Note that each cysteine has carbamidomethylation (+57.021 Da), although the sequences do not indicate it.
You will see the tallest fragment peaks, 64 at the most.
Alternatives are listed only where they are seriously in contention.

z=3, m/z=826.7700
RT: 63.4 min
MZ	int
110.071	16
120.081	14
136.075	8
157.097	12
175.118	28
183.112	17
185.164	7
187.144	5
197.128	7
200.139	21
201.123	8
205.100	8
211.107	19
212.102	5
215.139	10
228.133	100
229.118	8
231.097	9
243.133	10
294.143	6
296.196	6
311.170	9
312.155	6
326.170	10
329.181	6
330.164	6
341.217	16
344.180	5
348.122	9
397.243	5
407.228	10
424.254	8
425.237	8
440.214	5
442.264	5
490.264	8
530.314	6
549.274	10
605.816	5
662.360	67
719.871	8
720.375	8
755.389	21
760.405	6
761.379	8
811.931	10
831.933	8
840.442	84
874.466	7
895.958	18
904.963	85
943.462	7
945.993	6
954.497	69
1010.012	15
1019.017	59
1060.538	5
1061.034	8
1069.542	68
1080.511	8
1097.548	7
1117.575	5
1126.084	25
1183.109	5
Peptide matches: {"LNLTEVEGLADLIHAETEAQRR": "99%"}
Modifications: none
Calculated monoisotopic mass: 2477.2874 Da
Intensity explained: 87%
Bonds covered: 16 of 21
Protein match: 5-taurinomethyluridine-[tRNA] synthase subunit GTPB3, mitochondrial (GTPBP3, Q969Y2)
Species: Homo sapiens
Observed mass: 2477.288 Da
Order not shown by the fragments: H14-E16, T17-E18, A19-R21
Peaks accounted for: H immonium 110.071; y1+ 175.118; internal-LT-CO 187.144; internal-LT-H2O 197.128; a2+ 200.139; internal-EV-CO 201.123; b2-NH3+ 211.107; internal-LT 215.139; b2+ 228.133; internal-EV 229.118; internal-TE 231.097; internal-NLT-H2O 311.170; internal-TEV-H2O 312.155; internal-LTE-H2O 326.170; internal-NLT 329.181; internal-TEV 330.164; b3+ 341.217; internal-LTE 344.180; b4-H2O+ 424.254; b4-NH3+ 425.237; b4+ 442.264; y4+ 530.314; y9++ 549.274; y10++ 605.816; y11++ 662.360; y12++ 719.871; y12++ 13C 720.375; y13++ 755.389; y6+ 760.405; y14++ 811.931; y15-NH3++ 831.933; y15++ 840.442; y16-H2O++ 895.958; y16++ 904.963; y8-NH3+ 943.462; y17-NH3++ 945.993; y17++ 954.497; y18-H2O++ 1010.012; y18++ 1019.017; y19-H2O++ 1060.538; y19-NH3++ 1061.034; y19++ 1069.542; y9-NH3+ 1080.511; y9+ 1097.548; y20-NH3++ 1117.575; y20++ 1126.084; y21++ 1183.109

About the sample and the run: organism=Homo sapiens. Sample conditions: strain: HEK293; material: cells; extract: total proteome; method: SILAC labelling; fraction: 05. enzyme=trypsin. Fragmentation method: HCD.